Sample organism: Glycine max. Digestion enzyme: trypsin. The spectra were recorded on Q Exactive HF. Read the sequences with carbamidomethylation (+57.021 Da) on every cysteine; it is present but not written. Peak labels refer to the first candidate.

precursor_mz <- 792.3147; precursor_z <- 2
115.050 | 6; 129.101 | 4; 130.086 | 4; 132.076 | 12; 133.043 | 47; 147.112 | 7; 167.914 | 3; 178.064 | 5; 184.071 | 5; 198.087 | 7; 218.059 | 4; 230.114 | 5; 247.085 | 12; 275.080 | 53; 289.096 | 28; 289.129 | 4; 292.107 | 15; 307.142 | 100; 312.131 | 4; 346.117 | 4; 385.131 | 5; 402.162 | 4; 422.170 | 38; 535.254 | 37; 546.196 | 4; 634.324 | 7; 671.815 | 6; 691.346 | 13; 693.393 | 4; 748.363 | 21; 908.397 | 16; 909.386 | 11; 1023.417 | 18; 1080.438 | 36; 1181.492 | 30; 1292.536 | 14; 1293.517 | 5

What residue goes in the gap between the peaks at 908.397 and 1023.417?
Observed 115.020, residue mass 115.027, matched to aspartate (D).

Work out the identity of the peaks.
[(147.112, "y1"), (307.142, "y2"), (422.170, "y3"), (535.254, "y4"), (634.324, "y5"), (691.346, "y6"), (748.363, "y7"), (908.397, "y8"), (1023.417, "y9"), (1080.438, "y10"), (1181.492, "y11"), (115.050, "b2"), (275.080, "b3"), (129.101, "y1-H2O"), (130.086, "y1-NH3"), (385.131, "b4-H2O"), (247.085, "a3"), (218.059, "internal-GC"), (230.114, "internal-QT"), (289.096, "internal-CQ"), (346.117, "internal-GCQ"), (402.162, "internal-QTGD"), (133.043, "Imm-C(cam)")]

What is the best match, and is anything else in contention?
1. GGCQTGDCGGVLDCK (99%)

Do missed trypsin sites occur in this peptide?
None present.

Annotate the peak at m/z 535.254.
Identity of m/z 535.254: y4 - the last 4 residues (LDCK), charge 1+.

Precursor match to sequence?
Calculated m/z 792.3160 implies an error of -1.6 ppm.

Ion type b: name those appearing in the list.
b2 and b3.